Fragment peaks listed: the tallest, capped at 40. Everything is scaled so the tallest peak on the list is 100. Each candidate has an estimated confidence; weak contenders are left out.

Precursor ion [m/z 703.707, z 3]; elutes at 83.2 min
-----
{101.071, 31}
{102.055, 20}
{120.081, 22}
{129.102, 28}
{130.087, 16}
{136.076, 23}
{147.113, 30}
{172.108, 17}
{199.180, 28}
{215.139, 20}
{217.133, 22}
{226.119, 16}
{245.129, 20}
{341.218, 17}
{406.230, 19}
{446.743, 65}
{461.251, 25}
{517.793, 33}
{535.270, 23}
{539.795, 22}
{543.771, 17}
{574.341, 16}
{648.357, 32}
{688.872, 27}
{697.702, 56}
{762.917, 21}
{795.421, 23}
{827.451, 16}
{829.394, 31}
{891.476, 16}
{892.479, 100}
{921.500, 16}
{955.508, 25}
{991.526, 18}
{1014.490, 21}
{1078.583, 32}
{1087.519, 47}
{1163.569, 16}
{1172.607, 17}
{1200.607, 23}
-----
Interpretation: QAQELARSYGIPFIETSAK [90%]
PTMs: none | Calculated monoisotopic mass: 2108.0902 Da | Explained intensity: 63% | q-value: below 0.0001 | Precursor neutral mass: 2108.099 Da | Order taken from the database: Q1-A2, E4-I11, T16-A18
Fragment assignments:
a1: 101.07
imm(E): 102.06
imm(F): 120.08
y1-18: 129.10
y1-17: 130.09
imm(Y): 136.08
y1: 147.11
a2: 172.11
int(PF-28): 217.13
int(PF): 245.13
y4: 406.23
y8(2+): 446.74
y5: 535.27
b10-18(2+): 543.77
y6: 648.36
p-18(3+): 697.70
y7: 795.42
y16(2+): 891.48
y8: 892.48
y17(2+): 955.51
b10-17: 1087.52
b11-17: 1200.61

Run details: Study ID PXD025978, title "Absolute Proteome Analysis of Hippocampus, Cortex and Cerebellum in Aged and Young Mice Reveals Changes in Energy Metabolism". The specimen is from Mus musculus. Brain regions lysed in SDS; MED FASP digestion with LysC then trypsin without cysteine alkylation; LC-MS/MS on Q Exactive HF; MaxQuant analysis with total protein approach quantification. The proteins were cleaved with trypsin. Instrument used: Q Exactive HF. Fragmentation used: HCD.